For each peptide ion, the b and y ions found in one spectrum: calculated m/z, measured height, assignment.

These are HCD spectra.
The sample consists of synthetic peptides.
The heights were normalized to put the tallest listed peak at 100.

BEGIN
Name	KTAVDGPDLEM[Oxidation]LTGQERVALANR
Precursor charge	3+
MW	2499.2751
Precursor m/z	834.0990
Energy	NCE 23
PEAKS
175.12:7[y1] 230.15:9[b2] 301.19:6[b3]
400.25:24[y7^2] 400.26:24[b4] 515.28:61[b5]
572.30:5[b6] 607.83:3[y11^2] 737.89:8[y13^2]
784.38:10[b8] 802.41:11[y14^2] 858.96:24[y15^2]
965.00:19[y17^2] 993.51:100[y18^2] 1051.02:55[y19^2]
1100.55:20[y20^2] 1136.07:24[y21^2] 1163.59:4[b22^2]
1186.60:25[y22^2]
END

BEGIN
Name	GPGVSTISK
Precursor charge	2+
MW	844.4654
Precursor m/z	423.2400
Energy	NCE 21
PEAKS
147.11:4[y1] 155.08:28[b2] 212.10:11[b3]
234.14:9[y2] 311.17:24[b4] 346.20:1[y7^2]
347.23:2[y3] 394.73:46[y8^2] 398.20:3[b5]
448.28:7[y4] 499.25:1[b6] 535.31:83[y5]
612.34:2[b7] 634.38:12[y6] 691.40:100[y7]
699.37:1[b8] 788.45:1[y8]
END

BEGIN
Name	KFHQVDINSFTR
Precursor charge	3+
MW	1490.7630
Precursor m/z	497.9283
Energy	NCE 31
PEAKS
175.12:18[y1] 207.12:5[b3^2] 255.64:2[y4^2]
271.15:12[b4^2] 276.17:20[y2] 276.17:20[b2]
312.66:2[y5^2] 320.68:9[b5^2] 378.20:75[b6^2]
413.23:15[b3] 423.24:29[y3] 434.74:15[b7^2]
476.25:2[y8^2] 491.76:7[b8^2] 510.27:84[y4]
535.27:3[b9^2] 540.28:3[y9^2] 541.29:13[b4]
608.81:4[y10^2] 608.81:4[b10^2] 624.31:100[y5]
640.36:8[b5] 682.34:2[y11^2] 737.39:27[y6]
755.38:42[b6] 852.42:29[y7] 868.47:10[b7]
951.49:5[y8] 982.51:2[b8] 1079.55:2[y9]
END

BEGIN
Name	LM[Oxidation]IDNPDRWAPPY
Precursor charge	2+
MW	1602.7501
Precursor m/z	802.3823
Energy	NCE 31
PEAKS
182.08:1[y1] 261.13:10[b2] 279.13:38[y2]
374.21:1[b3] 376.19:100[y3] 447.22:1[y4]
486.23:1[b8^2] 489.24:1[b4] 579.27:2[b9^2]
603.28:1[b5] 614.79:3[b10^2] 663.32:1[b11^2]
711.85:1[b12^2] 789.40:1[y6] 904.43:1[y7]
971.46:2[b8] 1001.48:7[y8] 1115.53:5[y9]
1157.54:2[b9] 1228.58:33[b10] 1230.55:4[y10]
1325.63:1[b11] 1343.64:6[y11]
END

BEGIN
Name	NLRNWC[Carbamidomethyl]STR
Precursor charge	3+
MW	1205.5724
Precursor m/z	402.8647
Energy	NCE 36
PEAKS
175.12:62[y1] 228.13:4[b2] 276.17:18[y2]
363.20:100[y3] 384.24:13[b3] 490.23:23[y7^2]
498.28:18[b4] 523.23:62[y4] 546.77:12[y8^2]
684.36:2[b5] 709.31:10[y5] 823.35:9[y6]
END

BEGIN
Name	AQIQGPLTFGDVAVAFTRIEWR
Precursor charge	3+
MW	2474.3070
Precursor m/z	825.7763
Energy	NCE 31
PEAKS
175.12:9[y1] 200.10:100[b2] 313.19:20[b3]
361.20:19[y2] 441.25:4[b4] 498.27:7[b5]
674.38:18[y11^2] 760.40:13[y13^2] 809.45:3[b8]
833.94:19[y14^2] 884.46:17[y15^2] 989.53:42[y17^2]
1018.04:60[y18^2] 1082.07:21[y19^2]
END

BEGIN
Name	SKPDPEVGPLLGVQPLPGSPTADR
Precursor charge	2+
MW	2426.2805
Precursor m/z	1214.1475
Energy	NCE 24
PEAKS
175.12:23[y1] 216.13:7[b2] 290.15:2[y2]
361.18:1[y3] 428.21:80[b4] 559.28:11[y5]
646.32:2[y6] 654.31:8[b6] 703.34:2[y7]
753.38:23[b7] 800.39:44[y8] 809.45:1[y16^2]
810.40:9[b8] 837.96:3[y17^2] 887.50:2[y18^2]
913.47:1[y9] 1000.54:100[y20^2] 1010.53:33[y10]
1020.54:4[b10] 1058.06:1[y21^2] 1106.58:95[y22^2]
1133.62:14[b11] 1138.59:17[y11] 1170.63:3[y23^2]
1190.64:2[b12] 1237.65:4[y12] 1289.71:9[b13]
1294.68:21[y13] 1407.76:4[y14] 1417.77:11[b14]
1617.90:8[y16] 1627.91:14[b16] 1674.92:20[y17]
1773.99:5[y18] 1869.01:2[b19] 1903.03:1[y19]
END

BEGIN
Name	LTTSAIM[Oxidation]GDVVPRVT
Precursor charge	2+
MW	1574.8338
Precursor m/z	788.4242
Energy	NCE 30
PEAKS
120.07:3[y1] 215.14:14[b2] 316.19:1[b3]
375.24:4[y3] 403.22:2[b4] 472.29:100[y4]
474.26:16[b5] 495.26:5[y9^2] 551.80:5[y10^2]
571.36:27[y5] 587.34:5[b6] 670.42:21[y6]
681.36:5[y13^2] 728.90:2[b14^2] 734.38:2[b7]
785.45:7[y7] 842.47:52[y8] 906.42:5[b9]
989.51:57[y9] 1005.49:3[b10] 1102.59:28[y10]
1104.56:2[b11] 1173.63:13[y11] 1260.66:13[y12]
1361.71:8[y13]
END

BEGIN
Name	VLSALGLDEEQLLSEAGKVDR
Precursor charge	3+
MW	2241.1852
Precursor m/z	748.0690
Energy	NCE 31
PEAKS
175.12:37[y1] 213.16:100[b2] 290.15:16[y2]
300.19:27[b3] 371.23:31[b4] 389.21:17[y3]
431.22:6[y8^2] 484.31:10[b5] 574.33:26[y5]
645.37:29[y6] 672.86:10[y12^2] 737.38:15[y13^2]
774.41:21[y7] 794.89:24[y14^2] 851.44:17[y15^2]
861.44:68[y8] 879.95:82[y16^2] 927.50:8[b18^2]
936.49:37[y17^2] 972.01:12[y18^2] 974.53:47[y9]
1015.52:40[y19^2] 1087.61:22[y10] 1215.67:13[y11]
END

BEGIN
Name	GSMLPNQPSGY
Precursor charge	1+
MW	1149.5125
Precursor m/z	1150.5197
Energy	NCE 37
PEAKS
145.06:9[b2] 182.08:30[y1] 239.10:20[y2]
276.10:26[b3] 326.13:32[y3] 389.19:7[b4]
423.19:100[y4] 486.24:3[b5] 551.25:5[y5]
600.28:3[b6] 665.29:2[y6] 762.34:7[y7]
END

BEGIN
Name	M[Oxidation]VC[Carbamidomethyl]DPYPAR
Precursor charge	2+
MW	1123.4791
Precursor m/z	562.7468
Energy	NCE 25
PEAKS
175.12:5[y1] 246.16:3[y2] 247.11:43[b2]
302.17:3[y5^2] 343.21:36[y3] 359.68:1[y6^2]
407.14:24[b3] 439.69:10[y7^2] 489.23:1[y8^2]
506.27:6[y4] 522.17:33[b4] 603.32:100[y5]
619.22:2[b5] 718.35:28[y6] 782.28:8[b6]
878.38:74[y7] 950.37:1[b8] 977.45:5[y8]
END